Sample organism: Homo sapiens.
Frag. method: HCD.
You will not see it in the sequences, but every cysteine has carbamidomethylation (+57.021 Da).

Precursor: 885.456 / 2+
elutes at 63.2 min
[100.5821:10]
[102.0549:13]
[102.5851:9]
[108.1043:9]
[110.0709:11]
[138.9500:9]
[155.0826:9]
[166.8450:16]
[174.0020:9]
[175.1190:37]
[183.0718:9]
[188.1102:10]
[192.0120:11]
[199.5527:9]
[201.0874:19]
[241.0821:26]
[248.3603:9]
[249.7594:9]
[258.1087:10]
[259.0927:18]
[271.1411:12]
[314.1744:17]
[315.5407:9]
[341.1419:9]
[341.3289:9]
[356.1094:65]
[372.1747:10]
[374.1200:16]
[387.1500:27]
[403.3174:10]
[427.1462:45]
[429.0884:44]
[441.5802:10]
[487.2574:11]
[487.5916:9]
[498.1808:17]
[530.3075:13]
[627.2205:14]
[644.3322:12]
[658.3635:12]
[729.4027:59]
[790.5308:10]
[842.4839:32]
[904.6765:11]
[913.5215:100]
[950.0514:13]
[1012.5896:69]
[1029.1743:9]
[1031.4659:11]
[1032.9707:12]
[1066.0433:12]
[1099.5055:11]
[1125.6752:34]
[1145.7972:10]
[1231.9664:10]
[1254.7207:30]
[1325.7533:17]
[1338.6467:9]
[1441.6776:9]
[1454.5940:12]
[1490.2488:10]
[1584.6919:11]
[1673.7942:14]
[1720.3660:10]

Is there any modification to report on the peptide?
None.

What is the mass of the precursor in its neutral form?
The neutral mass is 1768.897 Da, from (m/z − 1.00728) × 2.

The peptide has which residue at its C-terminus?
Arginine, written R.

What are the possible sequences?
EEDAAELVALAQAVNAR
Conf.: 99%

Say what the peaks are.
913.5215 (y9) | 1012.5896 (y10) | 356.1094 (b3-H2O) | 729.4027 (y7) | 427.1462 (b4-H2O) | 175.1190 (y1) | 1125.6752 (y11) | 842.4839 (y8) | 1254.7207 (y12) | 387.1500 (int(EDAA)) | 241.0821 (b2-H2O) | 201.0874 (int(AE)) | 259.0927 (b2) | 1325.7533 (y13) | 498.1808 (b5-H2O) | 374.1200 (b3) | 627.2205 (b6-H2O) | 530.3075 (y5) | 102.0549 (a1) | 658.3635 (y6) | 271.1411 (int(AQA)) | 258.1087 (int(DAA))

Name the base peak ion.
The m/z 913.5215 peak is y9, meaning the last 9 residues (ALAQAVNAR), charge 1+.